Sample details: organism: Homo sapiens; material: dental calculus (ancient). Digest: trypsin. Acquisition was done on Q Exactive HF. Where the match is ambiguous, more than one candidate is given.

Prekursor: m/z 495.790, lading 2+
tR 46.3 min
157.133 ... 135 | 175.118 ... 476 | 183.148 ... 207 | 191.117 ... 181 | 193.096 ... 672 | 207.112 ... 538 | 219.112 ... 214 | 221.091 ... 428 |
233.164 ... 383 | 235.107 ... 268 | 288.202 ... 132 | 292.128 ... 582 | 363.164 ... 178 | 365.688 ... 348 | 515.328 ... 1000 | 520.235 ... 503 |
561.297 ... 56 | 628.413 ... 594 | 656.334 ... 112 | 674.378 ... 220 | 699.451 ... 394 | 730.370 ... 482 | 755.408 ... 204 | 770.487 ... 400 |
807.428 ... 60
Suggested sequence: GYAAIGAVLR [very strong]
Calculated mass: 989.5658 Da
Share of listed intensity explained: 65%
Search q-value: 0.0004
Observed mass: 989.565 Da
Ion assignments: y1 = 175.12, a2 = 193.10, int. YA-CO = 207.11, b2 = 221.09, int. YA = 235.11, y2 = 288.20, b3 = 292.13, b4 = 363.16, y5 = 515.33, y6 = 628.41, y7 = 699.45, y8 = 770.49